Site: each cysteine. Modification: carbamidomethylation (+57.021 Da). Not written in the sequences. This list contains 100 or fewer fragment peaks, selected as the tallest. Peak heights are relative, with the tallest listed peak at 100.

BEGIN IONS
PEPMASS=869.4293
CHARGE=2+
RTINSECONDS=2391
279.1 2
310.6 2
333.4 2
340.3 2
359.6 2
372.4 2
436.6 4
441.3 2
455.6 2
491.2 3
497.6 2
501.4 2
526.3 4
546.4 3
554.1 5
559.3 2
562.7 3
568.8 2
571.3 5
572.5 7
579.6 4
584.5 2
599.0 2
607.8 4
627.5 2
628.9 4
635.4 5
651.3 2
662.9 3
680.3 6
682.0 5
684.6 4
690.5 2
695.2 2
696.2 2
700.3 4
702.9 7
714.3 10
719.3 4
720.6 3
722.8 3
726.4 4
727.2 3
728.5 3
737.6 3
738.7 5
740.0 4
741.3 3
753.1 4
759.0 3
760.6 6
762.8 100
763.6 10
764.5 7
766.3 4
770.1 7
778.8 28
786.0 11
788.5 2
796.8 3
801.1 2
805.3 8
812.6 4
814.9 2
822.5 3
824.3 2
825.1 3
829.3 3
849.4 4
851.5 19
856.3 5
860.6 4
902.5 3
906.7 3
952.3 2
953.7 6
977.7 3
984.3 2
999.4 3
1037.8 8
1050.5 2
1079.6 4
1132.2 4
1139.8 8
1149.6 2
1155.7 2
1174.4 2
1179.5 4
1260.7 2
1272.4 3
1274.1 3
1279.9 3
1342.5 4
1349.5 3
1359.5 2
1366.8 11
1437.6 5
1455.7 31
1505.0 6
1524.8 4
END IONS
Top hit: SGGVASIDQLNHYITY
Match confidence: high, 98%
Mods: none
Calculated monoisotopic mass: 1736.8370 Da
Bond coverage: 5 of 15
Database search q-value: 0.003
Precursor neutral mass: 1736.844 Da
Peptide ends: one end was not made by the enzyme
Residues whose order the peaks leave open: S1-A5, S6-I7, D8-H12, Y13-I14
Annotated peaks: 559.3 (y4), 1366.8 (y11), 372.4 (b5), 572.5 (b7), 1179.5 (b12), 1455.7 (b14), 778.8 (b15(2+)), 441.3 (b6-H2O)

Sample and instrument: The study's record names Acetobacterium wieringae and Anaerotignum neopropionicum DSM 3847. Recorded for this sample: strain: Acetobacterium wieringae strain JM + Anaerotignum neopropionicum DSM 3847; material: cell pellet; treatment: carbon monoxide with 20 mM acetate; medium: basal medium with 1 mM formate, 0.1 g/L yeast extract, 20 mM acetate, CO/N2/CO2 (50:30:20) headspace; time: day 15; extract: SDS lysate, in-gel trypsin digest; fraction: gel slice 3. For digestion, trypsin was used. Peptides were fragmented with CID and the spectra were recorded on LTQ Orbitrap. Fragments were measured at unit resolution, so match them within 0.5 m/z.